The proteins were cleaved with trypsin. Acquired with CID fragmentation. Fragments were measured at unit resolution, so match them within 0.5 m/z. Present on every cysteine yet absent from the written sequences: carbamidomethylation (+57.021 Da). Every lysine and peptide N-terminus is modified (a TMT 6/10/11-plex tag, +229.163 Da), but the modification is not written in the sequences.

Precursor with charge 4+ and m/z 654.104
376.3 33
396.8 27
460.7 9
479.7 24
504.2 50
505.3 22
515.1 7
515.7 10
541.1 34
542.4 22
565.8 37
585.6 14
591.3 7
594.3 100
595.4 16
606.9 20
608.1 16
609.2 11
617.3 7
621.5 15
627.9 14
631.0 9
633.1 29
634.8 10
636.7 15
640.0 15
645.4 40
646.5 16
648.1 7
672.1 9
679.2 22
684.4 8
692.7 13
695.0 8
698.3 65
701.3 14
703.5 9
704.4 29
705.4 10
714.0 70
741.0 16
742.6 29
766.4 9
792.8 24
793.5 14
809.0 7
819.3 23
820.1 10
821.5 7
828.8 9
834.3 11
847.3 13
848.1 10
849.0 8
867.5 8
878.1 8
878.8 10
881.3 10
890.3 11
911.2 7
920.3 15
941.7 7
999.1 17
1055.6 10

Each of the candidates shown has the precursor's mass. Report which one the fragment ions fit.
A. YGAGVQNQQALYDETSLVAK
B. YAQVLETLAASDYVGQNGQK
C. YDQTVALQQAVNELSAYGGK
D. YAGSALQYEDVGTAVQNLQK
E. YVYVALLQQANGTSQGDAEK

YAGSALQYEDVGTAVQNLQK, labeled D.

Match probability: 0.99
Peaks accounted for: 376.3 is y1; 504.2 is y2; 505.3 is y2 13C; 515.1 is y7^2; 565.8 is y8^2; 594.3 is y9^2; 608.1 is b4; 617.3 is y3; 679.2 is b5; 701.3 is y11^2; 714.0 is b11^2; 792.8 is b13^2; 847.3 is y13^2; 878.1 is b15^2; 911.2 is y14^2; 920.3 is b7; 999.1 is b17^2; 1055.6 is b18^2